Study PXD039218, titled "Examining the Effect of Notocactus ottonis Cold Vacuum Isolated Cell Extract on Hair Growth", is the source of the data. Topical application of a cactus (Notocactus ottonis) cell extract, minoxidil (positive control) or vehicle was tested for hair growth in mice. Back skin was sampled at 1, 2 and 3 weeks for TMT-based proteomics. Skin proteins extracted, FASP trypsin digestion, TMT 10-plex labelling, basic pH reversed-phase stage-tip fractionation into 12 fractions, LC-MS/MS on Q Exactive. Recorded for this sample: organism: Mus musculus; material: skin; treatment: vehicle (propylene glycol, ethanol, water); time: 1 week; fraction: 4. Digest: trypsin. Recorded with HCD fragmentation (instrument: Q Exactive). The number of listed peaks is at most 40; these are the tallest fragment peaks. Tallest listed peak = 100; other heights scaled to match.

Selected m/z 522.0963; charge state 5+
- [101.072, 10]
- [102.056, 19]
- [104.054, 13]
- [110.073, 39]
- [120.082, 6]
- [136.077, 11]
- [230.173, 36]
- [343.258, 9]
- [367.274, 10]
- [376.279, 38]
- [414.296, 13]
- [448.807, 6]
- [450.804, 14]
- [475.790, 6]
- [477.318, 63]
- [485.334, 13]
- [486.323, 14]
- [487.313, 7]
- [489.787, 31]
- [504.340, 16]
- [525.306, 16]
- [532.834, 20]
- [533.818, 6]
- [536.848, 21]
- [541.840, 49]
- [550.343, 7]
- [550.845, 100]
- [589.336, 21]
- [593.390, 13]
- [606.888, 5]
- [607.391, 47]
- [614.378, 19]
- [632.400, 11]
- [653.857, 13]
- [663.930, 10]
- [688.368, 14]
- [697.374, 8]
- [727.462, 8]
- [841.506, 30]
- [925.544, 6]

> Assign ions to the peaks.
mz,ion
376.279,y1 +K(tmt)
367.274,y2++ +K(tmt)
448.807,y3++ +Y
477.318,y4++ +G
541.840,y5++ +E
343.258,b1 +(tmt)-L
414.296,b2 +A
485.334,b3 +A
614.378,b4 +E
727.462,b5 +L
841.506,b6 +N
489.787,b7++ +H
525.306,b8++ +A
589.336,b9++ +Q
653.857,b10++ +E
697.374,b11++ +S
532.834,y5-H2O++
688.368,b11-H2O++
101.072,Imm-Q
102.056,Imm-E
104.054,Imm-M
110.073,Imm-H
136.077,Imm-Y
230.173,intact tag

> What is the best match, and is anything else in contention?
1) (tmt)-LAAELNHAQESMEGYK(tmt)K(tmt), 0.99

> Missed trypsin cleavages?
Total missed: 1 (after K16).

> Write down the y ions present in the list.
y1, y2, y3, y4 and y5.

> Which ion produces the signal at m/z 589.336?
m/z 589.336 represents b9++, namely the first 9 residues (LAAELNHAQ), charge 2+.

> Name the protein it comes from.
Keratin, type II cuticular Hb1 (Krt81, Q9ERE2, Mus musculus), residues 176 to 192 (not unique: other genes encoding it, 2).